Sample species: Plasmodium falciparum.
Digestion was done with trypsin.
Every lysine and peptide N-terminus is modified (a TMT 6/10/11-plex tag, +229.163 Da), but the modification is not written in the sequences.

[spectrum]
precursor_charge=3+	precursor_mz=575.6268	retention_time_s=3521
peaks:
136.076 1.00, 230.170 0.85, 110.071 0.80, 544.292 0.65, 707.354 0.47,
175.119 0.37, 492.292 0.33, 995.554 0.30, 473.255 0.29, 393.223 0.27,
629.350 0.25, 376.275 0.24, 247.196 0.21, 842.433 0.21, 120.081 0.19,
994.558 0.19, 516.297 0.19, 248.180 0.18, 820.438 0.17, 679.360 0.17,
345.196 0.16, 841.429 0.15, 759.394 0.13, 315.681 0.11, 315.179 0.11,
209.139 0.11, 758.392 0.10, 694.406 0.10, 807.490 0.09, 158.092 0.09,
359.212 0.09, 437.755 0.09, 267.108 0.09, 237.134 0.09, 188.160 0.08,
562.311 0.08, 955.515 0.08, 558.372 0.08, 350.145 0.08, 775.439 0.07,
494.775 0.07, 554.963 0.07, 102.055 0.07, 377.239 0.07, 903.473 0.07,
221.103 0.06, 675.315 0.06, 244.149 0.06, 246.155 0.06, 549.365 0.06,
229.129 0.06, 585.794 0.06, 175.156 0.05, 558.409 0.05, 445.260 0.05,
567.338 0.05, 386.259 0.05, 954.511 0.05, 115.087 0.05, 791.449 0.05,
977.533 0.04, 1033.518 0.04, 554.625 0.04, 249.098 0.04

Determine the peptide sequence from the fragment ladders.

The precursor appears at m/z 575.6268 with charge 3+; its neutral mass is 1723.859 Da.

y ions: C-terminus first, starting mass water plus a proton (19.018):
y1 175.119: +156.101 = R
y2 246.155: +71.036 = A
y3 393.223: +147.068 = F
y4 492.292: +99.069 = V
y5 629.350: +137.058 = H
y6 758.392: +129.042 = E
Gap between the last y ion and the whole peptide (MH+): 966.47 = a gap that this step does not resolve

b series, reading in from the N-terminus, initial value a proton (1.007):
b1 359.212: +358.205 = E with the terminal +229.16
b2 473.255: +114.043 = N
b3 544.292: +71.037 = A
b4 707.354: +163.062 = Y
b5 820.438: +113.084 = L/I

Joining the ladders at b 820.438 and y 758.392: 147.04 = M(+15.99)

Match: ENAYLM[Oxidation]EHVFAR, calculated mass 1723.855 Da. The mass differences alone cannot distinguish L from I.

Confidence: 0.99
Fragment ions:
175.119 y1
246.155 y2
393.223 y3
492.292 y4
629.350 y5
315.179 y5^2+
758.392 y6
359.212 b1
473.255 b2
544.292 b3
707.354 b4
820.438 b5
158.092 y1-17
229.129 y2-17
841.429 y7-64
954.511 y8-64
675.315 y11-17^2+
903.473 b6-64
445.260 a2
516.297 a3
679.360 a4
209.139 internal HV-28
237.134 internal HV
249.098 internal EH-18
267.108 internal EH
102.055 imm. E
110.071 imm. H
120.081 imm. F
136.076 imm. Y
230.170 whole tag